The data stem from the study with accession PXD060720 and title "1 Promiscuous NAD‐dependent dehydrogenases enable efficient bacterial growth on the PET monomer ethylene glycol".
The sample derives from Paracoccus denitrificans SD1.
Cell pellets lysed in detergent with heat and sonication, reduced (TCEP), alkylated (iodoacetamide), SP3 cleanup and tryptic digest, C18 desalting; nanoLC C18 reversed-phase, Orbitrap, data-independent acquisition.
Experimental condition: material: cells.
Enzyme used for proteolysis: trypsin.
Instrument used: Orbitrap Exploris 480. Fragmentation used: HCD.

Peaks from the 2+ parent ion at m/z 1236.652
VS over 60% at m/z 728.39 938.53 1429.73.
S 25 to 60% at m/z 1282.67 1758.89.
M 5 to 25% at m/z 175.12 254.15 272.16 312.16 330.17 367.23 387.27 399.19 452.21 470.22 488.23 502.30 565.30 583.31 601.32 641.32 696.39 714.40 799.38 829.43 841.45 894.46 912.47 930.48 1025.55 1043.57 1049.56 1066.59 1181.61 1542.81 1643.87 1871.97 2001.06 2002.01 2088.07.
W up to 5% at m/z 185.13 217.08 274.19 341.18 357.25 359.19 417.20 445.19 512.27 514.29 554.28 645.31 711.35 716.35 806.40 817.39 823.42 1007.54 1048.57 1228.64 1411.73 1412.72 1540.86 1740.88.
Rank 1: IASLSELDTIFTDQPLPEDLVR
How sure: confident, 99%
Mods: none | Formula: C110H178N26O38 | Calculated monoisotopic mass: 2471.2795 Da | Matched intensity: 84% | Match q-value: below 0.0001 | From protein: Transcriptional regulator, DeoR family (Pden_2619, A1B5B2) | Protein positions: 219-240 | Order taken from the database: I1-A2, S5-E6, P15-L16, P17-E18
Peak labels:
175.12 y1
274.19 y2
387.27 y3
502.30 y4
728.39 y6
938.53 y8
1066.59 y9
1181.61 y10
1282.67 y11
1429.73 y12
1542.81 y13
1643.87 y14
1758.89 y15
1871.97 y16
2088.07 y18
185.13 b2
272.16 b3
601.32 b6
714.40 b7
829.43 b8
930.48 b9
1043.57 b10
1048.57 y9-H2O
1049.56 y9-NH3
1411.73 y12-H2O
1412.72 y12-NH3
1740.88 y15-H2O
254.15 b3-H2O
367.23 b4-H2O
583.31 b6-H2O
696.39 b7-H2O
912.47 b9-H2O
1025.55 b10-H2O
217.08 internal-SE
312.16 internal-LSE-H2O
330.17 internal-LSE
359.19 internal-ASLS
417.20 internal-SLSE
445.19 internal-SELD
554.28 internal-PEDLV